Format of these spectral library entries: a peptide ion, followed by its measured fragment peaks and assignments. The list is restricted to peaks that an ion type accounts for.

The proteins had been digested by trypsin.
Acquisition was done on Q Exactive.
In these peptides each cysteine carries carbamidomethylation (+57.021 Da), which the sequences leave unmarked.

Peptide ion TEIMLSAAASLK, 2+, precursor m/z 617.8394
102.0552, 6% (Imm-E)
104.0530, 5% (Imm-M)
129.1021, 14% (y1-18)
130.0858, 7% (y1-17)
143.0811, 3% (internal-AA)
147.1126, 12% (y1)
173.1278, 4% (internal-LS-28)
183.1132, 3% (internal-LS-18)
201.1228, 5% (internal-LS)
203.1023, 59% (a2)
213.0862, 3% (b2-18)
217.1365, 17% (internal-IM-28)
231.0968, 100% (b2)
243.1330, 4% (internal-EI)
245.1314, 12% (internal-IM)
260.1965, 6% (y2)
272.1603, 4% (y6-17^2)
343.1968, 3% (internal-LSAA)
344.1805, 17% (b3)
347.2285, 17% (y3)
418.2657, 9% (y4)
489.3043, 8% (y5)
560.3369, 8% (y6)
647.3691, 29% (y7)
760.4541, 27% (y8)
891.4971, 27% (y9)
1004.5780, 10% (y10)
Confidence: 99%

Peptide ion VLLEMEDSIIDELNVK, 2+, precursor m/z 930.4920
129.1016, 39% (y1-18)
130.0861, 17% (y1-17)
147.1129, 39% (y1)
185.1652, 81% (a2)
213.1600, 100% (b2)
246.1812, 11% (y2)
326.2439, 14% (b3)
360.2255, 37% (y3)
456.2481, 19% (internal-ELNV)
717.3768, 47% (y6)
830.4618, 72% (y7)
1145.6058, 59% (y10)
1274.6385, 62% (y11)
1405.6962, 40% (y12)
Confidence: 99%

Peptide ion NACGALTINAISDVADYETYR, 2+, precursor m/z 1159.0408
175.1178, 7% (y1)
186.0876, 3% (b2)
218.0594, 3% (internal-CG)
289.0964, 14% (internal-ACG)
299.1719, 4% (internal-INA)
338.1827, 4% (y2)
346.1187, 8% (b3)
402.1805, 2% (internal-CGAL)
403.1400, 5% (b4)
439.2313, 9% (y3)
457.1502, 16% (b5-17)
474.1771, 13% (b5)
568.2740, 7% (y4)
570.2349, 6% (b6-17)
587.2625, 5% (b6)
670.2980, 8% (b7-18)
671.2852, 7% (b7-17)
731.3353, 51% (y5)
783.3818, 3% (b8-18)
801.3950, 3% (b8)
846.3613, 10% (y6)
917.4001, 20% (y7)
986.4727, 5% (b10)
1016.4611, 33% (y8)
1131.5032, 9% (y9)
1218.5315, 75% (y10)
1331.6133, 37% (y11)
1402.6501, 42% (y12)
1499.6639, 14% (y13-17)
1516.6967, 100% (y13)
1629.7760, 56% (y14)
1712.8079, 2% (y15-18)
1730.8225, 79% (y15)
1843.9012, 34% (y16)
1971.9550, 9% (y18)
Confidence: 99%

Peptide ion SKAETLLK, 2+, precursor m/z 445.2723
74.0608, 2% (Imm-T)
84.0452, 2% (Imm-E-18)
84.0813, 28% (Imm-K-17)
86.0972, 20% (Imm-L/I)
102.0555, 3% (Imm-E)
129.1024, 100% (y1-18)
130.0864, 13% (y1-17)
147.1131, 19% (y1)
199.1077, 2% (b2-17)
242.1865, 2% (y2-18)
260.1973, 9% (y2)
269.1609, 2% (b3-18)
284.1242, 4% (internal-AET-18)
302.1350, 11% (internal-AET)
373.2811, 3% (y3)
415.2191, 7% (internal-AETL)
474.3293, 6% (y4)
517.2615, 2% (b5)
603.3719, 6% (y5)
630.3430, 3% (b6)
656.3978, 2% (y6-18)
674.4091, 43% (y6)
785.4762, 4% (y7-17)
802.5022, 5% (y7)
889.5345, 7% (parent)
Confidence: 99%